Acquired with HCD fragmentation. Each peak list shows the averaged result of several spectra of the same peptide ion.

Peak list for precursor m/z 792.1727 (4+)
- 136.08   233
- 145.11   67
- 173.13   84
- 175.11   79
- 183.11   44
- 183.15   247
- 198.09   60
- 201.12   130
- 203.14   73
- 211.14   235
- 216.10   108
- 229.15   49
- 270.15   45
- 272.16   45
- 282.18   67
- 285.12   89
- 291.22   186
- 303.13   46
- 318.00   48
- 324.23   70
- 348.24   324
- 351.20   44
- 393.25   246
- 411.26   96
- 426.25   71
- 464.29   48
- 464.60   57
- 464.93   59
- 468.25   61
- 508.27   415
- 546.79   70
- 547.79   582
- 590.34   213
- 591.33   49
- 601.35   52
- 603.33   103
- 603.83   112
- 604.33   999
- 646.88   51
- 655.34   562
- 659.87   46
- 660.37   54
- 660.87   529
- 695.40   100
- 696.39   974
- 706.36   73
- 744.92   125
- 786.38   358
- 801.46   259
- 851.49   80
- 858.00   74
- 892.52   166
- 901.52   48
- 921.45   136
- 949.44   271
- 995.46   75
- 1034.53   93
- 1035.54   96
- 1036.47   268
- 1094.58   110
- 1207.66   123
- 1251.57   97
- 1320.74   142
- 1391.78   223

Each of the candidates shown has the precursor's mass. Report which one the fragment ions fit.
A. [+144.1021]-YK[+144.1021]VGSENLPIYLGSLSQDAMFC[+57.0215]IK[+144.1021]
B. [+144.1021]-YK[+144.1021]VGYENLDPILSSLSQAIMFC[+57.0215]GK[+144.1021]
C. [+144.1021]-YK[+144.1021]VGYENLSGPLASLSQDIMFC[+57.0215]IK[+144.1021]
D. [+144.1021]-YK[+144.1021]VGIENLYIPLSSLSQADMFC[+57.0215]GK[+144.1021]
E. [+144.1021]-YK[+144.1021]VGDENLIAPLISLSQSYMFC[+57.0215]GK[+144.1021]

Final answer: E, [+144.1021]-YK[+144.1021]VGDENLIAPLISLSQSYMFC[+57.0215]GK[+144.1021].

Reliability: near certain, 99%
Fragment ions: y1 291.22; y2 348.24; y3 508.27; y4 655.34; y5 786.38; y6 949.44; y7 1036.47; y9 1251.57; b5 851.49; b5++ 426.25; b7 1094.58; b7++ 547.79; b8 1207.66; b8++ 604.33; b9 1320.74; b9++ 660.87; b10 1391.78; b10++ 696.39; b11++ 744.92; b12++ 801.46; b13++ 858.00; b14++ 901.52; b14-H2O++ 892.52; internal IS-CO 173.13; internal IS-H2O 183.11; internal PL-CO 183.15; internal SQ-H2O 198.09; internal IS 201.12; internal PL 211.14; internal SQ 216.10; internal IAP 282.18; internal SQS-H2O 285.12; internal SQS 303.13; internal PLI 324.23; internal PLIS 411.26; imm. Y 136.08; tag ion 145.11